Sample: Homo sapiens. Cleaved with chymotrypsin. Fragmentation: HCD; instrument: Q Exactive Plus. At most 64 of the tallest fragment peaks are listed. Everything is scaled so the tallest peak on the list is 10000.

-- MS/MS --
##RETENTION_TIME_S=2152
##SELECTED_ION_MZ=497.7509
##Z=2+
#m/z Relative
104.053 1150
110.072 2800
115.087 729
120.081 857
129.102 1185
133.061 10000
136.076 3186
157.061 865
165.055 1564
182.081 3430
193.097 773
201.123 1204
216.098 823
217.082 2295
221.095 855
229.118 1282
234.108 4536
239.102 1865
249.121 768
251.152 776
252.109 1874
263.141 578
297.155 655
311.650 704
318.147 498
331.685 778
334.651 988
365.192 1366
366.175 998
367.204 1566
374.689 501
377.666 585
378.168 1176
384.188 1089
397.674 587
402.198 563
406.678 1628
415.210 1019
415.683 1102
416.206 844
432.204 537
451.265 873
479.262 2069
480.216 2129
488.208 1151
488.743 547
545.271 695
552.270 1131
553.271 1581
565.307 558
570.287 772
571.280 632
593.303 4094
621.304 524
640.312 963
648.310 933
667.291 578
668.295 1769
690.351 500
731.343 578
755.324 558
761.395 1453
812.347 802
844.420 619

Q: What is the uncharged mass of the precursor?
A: It is 993.487 Da, since (m/z − 1.00728) × 2 gives that value.

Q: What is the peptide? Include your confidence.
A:
1. IDIHNPATN | 99%

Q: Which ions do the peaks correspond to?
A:
- 110.07: imm H
- 133.06: y1
- 201.12: a2
- 216.10: y2-18
- 217.08: y2-17
- 229.12: b2
- 234.11: y2
- 251.15: int(IH)
- 252.11: int(HN)
- 297.16: b5^2
- 318.15: y6-18^2
- 365.19: int(IHN)
- 366.18: int(DIH)
- 374.69: y7-18^2
- 384.19: y4-18
- 402.20: y4
- 432.20: y8-18^2
- 451.27: a4
- 479.26: b4
- 480.22: int(DIHN)
- 488.74: p-18^2
- 565.31: a5
- 593.30: b5
- 690.35: b6
- 761.40: b7

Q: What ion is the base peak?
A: m/z 133.061 is labelled y1, which refers to the last residue (N), charge 1+.

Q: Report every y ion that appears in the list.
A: y1, y2 and y4.

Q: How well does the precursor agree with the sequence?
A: Theoretical m/z = 497.7513, thus error = -0.7 ppm.

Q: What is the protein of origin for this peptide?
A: Methylmalonate-semialdehyde/malonate-semialdehyde dehydrogenase [acylating], mitochondrial (ALDH6A1, Q02252), residues 57 to 65.